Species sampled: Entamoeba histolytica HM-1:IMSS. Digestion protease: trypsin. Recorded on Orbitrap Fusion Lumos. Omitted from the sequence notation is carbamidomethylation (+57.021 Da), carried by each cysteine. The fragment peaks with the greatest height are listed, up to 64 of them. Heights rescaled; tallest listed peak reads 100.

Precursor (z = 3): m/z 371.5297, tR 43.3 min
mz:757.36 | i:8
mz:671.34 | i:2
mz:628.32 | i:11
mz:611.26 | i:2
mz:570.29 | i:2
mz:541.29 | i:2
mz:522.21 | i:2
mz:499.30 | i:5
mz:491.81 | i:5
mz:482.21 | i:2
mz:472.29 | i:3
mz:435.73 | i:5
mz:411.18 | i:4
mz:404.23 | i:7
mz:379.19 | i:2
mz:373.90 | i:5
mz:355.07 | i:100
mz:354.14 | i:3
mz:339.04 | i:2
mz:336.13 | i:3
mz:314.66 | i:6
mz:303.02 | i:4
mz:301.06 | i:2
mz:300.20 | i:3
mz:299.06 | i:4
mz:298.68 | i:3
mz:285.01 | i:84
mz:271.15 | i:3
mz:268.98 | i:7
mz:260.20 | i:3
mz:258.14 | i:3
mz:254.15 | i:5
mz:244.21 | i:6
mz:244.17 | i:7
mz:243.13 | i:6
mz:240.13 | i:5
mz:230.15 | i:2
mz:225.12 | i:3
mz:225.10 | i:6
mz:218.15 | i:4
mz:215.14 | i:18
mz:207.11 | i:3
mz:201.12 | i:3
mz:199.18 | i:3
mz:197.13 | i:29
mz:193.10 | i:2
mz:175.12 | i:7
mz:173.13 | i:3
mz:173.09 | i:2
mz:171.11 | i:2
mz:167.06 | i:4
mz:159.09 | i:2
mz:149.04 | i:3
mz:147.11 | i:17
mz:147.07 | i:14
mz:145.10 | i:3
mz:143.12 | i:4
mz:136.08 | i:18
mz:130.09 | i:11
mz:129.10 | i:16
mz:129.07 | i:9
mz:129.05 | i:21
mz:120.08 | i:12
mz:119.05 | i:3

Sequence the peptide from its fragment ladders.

Precursor (3+) at m/z 371.5297: neutral mass 1111.567 Da.

The y series is read from the C-terminus and starts from water plus a proton (19.018):
y1 147.11: +128.09 = K
y2 218.15: +71.04 = A
y3 404.23: +186.08 = W
y4 541.29: +137.06 = H
y5 628.32: +87.03 = S
y6 757.36: +129.04 = E
Delta (MH+ - last y): 355.21 = a gap that this step does not resolve

What the steps support is [355.21 Da]ESHWAK; they leave the rest open.

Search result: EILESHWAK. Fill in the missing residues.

EIL weighs 355.211, for the gap of 355.21.
The whole peptide comes to 1111.566 Da, against 1111.567 measured.

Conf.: firm, 99%
Explained peaks:
129.10	y1-H2O
130.09	y1-NH3
147.11	y1
159.09	W immonium
201.12	y2-NH3
215.14	a2
218.15	y2
225.12	b2-H2O
243.13	b2
271.15	y4(2+)
314.66	y5(2+)
379.19	y6(2+)
404.23	y3
435.73	y7(2+)
541.29	y4
628.32	y5
757.36	y6